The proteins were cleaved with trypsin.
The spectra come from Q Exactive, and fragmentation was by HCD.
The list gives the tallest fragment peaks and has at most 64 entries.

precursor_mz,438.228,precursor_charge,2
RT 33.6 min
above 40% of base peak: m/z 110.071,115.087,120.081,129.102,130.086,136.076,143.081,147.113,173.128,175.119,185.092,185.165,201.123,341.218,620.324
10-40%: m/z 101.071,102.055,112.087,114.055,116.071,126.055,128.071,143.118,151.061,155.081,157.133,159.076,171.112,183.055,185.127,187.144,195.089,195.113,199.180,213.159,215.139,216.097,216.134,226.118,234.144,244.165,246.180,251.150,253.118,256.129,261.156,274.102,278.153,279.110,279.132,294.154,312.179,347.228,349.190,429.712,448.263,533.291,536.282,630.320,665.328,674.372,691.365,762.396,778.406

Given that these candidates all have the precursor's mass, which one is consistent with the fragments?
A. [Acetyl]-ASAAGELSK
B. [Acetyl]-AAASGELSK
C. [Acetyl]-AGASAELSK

Best fit: B
Looking at matched b and y ions, we get 6 for A, 10 for B and 5 for C.

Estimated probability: 0.99
Explained peaks: 147.113 is y1, 234.144 is y2, 347.228 is y3, 533.291 is y5, 620.324 is y6, 691.365 is y7, 762.396 is y8, 114.055 is b1, 185.092 is b2, 256.129 is b3, 129.102 is y1-H2O, 130.086 is y1-NH3, 216.134 is y2-H2O, 429.712 is prec-NH3²⁺, 216.097 is int ASG, 274.102 is int SGE, 102.055 is imm E